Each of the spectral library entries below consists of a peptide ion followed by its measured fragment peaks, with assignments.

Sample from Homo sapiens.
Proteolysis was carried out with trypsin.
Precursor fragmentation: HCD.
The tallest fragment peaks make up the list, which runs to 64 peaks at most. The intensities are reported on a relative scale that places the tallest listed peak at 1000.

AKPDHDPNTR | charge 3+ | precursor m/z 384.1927
- 84.045 45
- 84.082 440 [immonium K-17]
- 86.097 179
- 87.056 32 [immonium N]
- 101.108 25 [immonium K]
- 102.055 28
- 110.072 535 [immonium H]
- 112.087 68 [immonium R-17]
- 120.081 331
- 129.103 1000
- 130.087 222
- 136.076 48
- 138.067 32
- 147.113 244
- 158.093 26 [y1-17]
- 175.119 130 [y1]
- 183.113 32 [b2-17]
- 195.077 32
- 200.140 26 [b2]
- 204.135 78
- 205.098 27
- 209.057 27
- 238.582 739
- 239.114 31
- 239.580 171
- 249.099 35
- 253.096 77
- 260.197 31
- 267.110 175
- 286.151 34
- 286.188 63
- 303.179 144
- 310.661 29
- 348.829 27
- 355.125 39
- 356.777 46
- 365.833 29
- 366.849 53
- 370.179 109 [y6^2+]
- 373.136 55
- 375.688 27
- 378.143 33
- 396.153 38
- 427.693 46 [y7^2+]
- 438.203 25 [b8^2+]
- 465.175 69 [internal-PDHD]
- 467.713 28
- 476.218 108 [y8^2+]
- 487.264 287 [y4]
- 503.283 30
- 510.197 203
- 563.268 40
- 564.261 77
- 595.286 67
- 602.299 69
- 603.292 33
- 619.316 63
- 620.322 99
- 621.309 30
- 623.277 79
- 632.327 137
- 639.287 39
- 648.256 69
- 739.350 29 [y6]
Posterior probability: 99%